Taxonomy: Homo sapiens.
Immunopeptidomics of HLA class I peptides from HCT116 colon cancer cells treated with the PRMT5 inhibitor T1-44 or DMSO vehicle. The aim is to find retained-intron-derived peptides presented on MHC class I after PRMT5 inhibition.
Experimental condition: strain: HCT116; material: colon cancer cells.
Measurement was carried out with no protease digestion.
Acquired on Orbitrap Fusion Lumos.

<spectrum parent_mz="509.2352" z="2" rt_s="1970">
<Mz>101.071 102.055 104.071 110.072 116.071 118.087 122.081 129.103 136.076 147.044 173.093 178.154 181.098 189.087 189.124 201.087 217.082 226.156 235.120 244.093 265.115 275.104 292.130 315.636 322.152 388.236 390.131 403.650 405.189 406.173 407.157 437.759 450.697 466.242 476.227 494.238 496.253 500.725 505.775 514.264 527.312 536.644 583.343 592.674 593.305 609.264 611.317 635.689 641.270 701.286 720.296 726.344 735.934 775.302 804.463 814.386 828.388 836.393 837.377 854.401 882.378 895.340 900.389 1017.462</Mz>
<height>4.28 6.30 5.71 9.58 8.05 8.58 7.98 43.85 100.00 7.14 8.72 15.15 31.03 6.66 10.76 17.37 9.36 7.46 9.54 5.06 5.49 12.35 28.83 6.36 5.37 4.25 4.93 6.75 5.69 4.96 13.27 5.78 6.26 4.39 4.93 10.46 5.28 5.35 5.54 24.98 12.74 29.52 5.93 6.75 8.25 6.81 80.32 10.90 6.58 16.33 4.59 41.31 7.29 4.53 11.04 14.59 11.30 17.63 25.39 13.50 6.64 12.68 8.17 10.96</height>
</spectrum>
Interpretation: YQDPHSTAV - confident
Precursor mass error: -0.5 ppm | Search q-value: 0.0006 | From protein: Epidermal growth factor receptor (EGFR, P00533) | Residues: 1125-1133 | Neutral mass: 1016.456 Da | Order not fixed by the main ion series: S6-T7
Fragment annotation: immonium Q (101.071), immonium H (110.072), y1 (118.087), immonium Y (136.076), internal-TA (173.093), internal-ST (189.087), y2 (189.124), internal-PH (235.120), internal-QD (244.093), b2-17 (275.104), b2 (292.130), internal-PHS (322.152), b3-17 (390.131), b7-18(2+) (406.173), b3 (407.157), b8(2+) (450.697), internal-PHSTA (494.238), y5-18 (496.253), parent-17(2+) (500.725), y5 (514.264), y6-18 (593.305), y6 (611.317), b5 (641.270), y7 (726.344), y8-18 (836.393), y8-17 (837.377), y8 (854.401), b8-18 (882.378), b8 (900.389), parent (1017.462)